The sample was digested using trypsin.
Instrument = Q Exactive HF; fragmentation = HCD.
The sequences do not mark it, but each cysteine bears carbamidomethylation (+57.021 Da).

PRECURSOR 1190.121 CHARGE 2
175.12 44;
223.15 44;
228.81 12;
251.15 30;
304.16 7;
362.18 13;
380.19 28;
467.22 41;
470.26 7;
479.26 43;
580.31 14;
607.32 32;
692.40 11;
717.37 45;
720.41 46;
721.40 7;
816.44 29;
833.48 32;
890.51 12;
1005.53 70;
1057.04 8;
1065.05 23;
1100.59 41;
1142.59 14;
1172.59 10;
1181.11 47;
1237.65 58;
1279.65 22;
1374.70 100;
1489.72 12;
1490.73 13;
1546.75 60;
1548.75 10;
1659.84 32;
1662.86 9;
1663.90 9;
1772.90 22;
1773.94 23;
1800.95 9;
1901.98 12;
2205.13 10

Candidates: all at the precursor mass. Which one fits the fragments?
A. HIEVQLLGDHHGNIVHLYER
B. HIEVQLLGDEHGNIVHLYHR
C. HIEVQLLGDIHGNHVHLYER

A, that is, HIEVQLLGDHHGNIVHLYER. b and y ions matched in the spectrum: 26 for A, 16 for B and 22 for C.

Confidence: 99%
Ion assignments: y1 = 175.12 | a2 = 223.15 | b2 = 251.15 | y2 = 304.16 | b3-18 = 362.18 | b3 = 380.19 | y3 = 467.22 | int. IEVQ = 470.26 | b4 = 479.26 | y4 = 580.31 | b5 = 607.32 | y5 = 717.37 | b6 = 720.41 | y6 = 816.44 | b7 = 833.48 | b8 = 890.51 | b9 = 1005.53 | y18^2 = 1065.05 | y9 = 1100.59 | b10 = 1142.59 | parent-18^2 = 1181.11 | y10 = 1237.65 | b11 = 1279.65 | y11 = 1374.70 | y12 = 1489.72 | y12 13C = 1490.73 | y13 = 1546.75 | y14 = 1659.84 | b15 = 1662.86 | y15 = 1772.90 | b19 = 2205.13